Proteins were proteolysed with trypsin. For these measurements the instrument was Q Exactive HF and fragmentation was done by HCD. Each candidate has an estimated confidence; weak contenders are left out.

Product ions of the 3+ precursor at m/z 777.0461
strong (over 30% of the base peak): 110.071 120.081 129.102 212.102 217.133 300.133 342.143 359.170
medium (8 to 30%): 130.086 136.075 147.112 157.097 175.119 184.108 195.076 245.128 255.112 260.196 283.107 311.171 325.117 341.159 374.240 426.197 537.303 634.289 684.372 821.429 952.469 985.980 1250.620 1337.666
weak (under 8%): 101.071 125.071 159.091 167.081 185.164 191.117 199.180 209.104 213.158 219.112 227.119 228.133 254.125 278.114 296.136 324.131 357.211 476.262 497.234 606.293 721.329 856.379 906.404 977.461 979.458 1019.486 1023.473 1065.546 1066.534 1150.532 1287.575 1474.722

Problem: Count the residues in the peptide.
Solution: A total of 20 residues.

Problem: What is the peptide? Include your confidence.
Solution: NPFPNVDAHSGQLMHFYNLK (almost certain)

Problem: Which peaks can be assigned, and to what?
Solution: imm Q (101.071), imm H (110.071), imm F (120.081), y1-H2O (129.102), y1-NH3 (130.086), imm Y (136.075), y1 (147.112), a2 (184.108), b2-NH3 (195.076), internal AH (209.104), b2 (212.102), internal PF-CO (217.133), internal NL (228.133), internal PF (245.128), y2 (260.196), internal YN (278.114), internal AHS (296.136), internal PNV (311.171), internal DAH (324.131), b3-H2O (341.159), b3-NH3 (342.143), y3-NH3 (357.211), b3 (359.170), y3 (374.240), internal PNVD (426.197), internal PNVDA (497.234), y4 (537.303), internal PNVDAH (634.289), y5 (684.372), y6 (821.429), y7 (952.469), y17-NH3++ (977.461), y17++ (985.980), y8 (1065.546), y11 (1337.666), y12 (1474.722)

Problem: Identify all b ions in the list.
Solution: b2 and b3.

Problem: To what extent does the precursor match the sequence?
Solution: We calculate m/z 777.0443, so the error is +2.4 ppm.

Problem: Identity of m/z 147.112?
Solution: Assignment for m/z 147.112: y1, i.e. the last residue (K), charge 1+.